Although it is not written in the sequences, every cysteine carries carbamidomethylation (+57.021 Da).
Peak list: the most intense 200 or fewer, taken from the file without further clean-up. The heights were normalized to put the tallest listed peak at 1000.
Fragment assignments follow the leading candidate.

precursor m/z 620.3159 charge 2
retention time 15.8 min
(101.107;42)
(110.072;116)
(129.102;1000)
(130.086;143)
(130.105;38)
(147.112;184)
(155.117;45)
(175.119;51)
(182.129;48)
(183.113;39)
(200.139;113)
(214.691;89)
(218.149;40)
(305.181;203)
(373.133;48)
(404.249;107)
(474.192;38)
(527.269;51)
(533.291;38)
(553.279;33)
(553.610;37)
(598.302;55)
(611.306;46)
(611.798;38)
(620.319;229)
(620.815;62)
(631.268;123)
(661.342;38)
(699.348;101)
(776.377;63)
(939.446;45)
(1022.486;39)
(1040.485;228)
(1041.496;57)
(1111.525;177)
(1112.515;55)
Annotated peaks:
147.112	y1 +K
218.149	y2 +A
305.181	y3 +S
404.249	y4 +V
533.291	y5 +E
661.342	y6 +Q
776.377	y7 +D
939.446	y8 +Y
1040.485	y9 +T
1111.525	y10 +A
200.139	b2 +KA
1022.486	b9
129.102	y1-H2O
130.086	y1-NH3
182.129	b2-H2O
183.113	b2-NH3
101.107	a1
611.306	precursor-H2O^2
611.798	precursor-NH3^2
373.133	int DQE
130.105	y1-H2O M+1
1041.496	y9 M+1
Hits:
1. KATYDQEVSAK, very high, 99%
Mods: none | Molecular formula: C53H86N14O20 | Monoisotopic mass: 1238.6143 Da | Precursor error: +2.4 ppm | Share of listed intensity explained: 72% | Bonds covered: 10 of 10 | Protein: Band 7 domain-containing protein (DPMN_150656, A0A9D4FI36) | Protein positions: 221-231 | Measured neutral mass: 1238.617 Da

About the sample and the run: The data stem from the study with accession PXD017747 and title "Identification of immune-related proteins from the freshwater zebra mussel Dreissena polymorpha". Source species: Dreissena polymorpha. Digested with trypsin. Mass spectrometer: Q Exactive HF.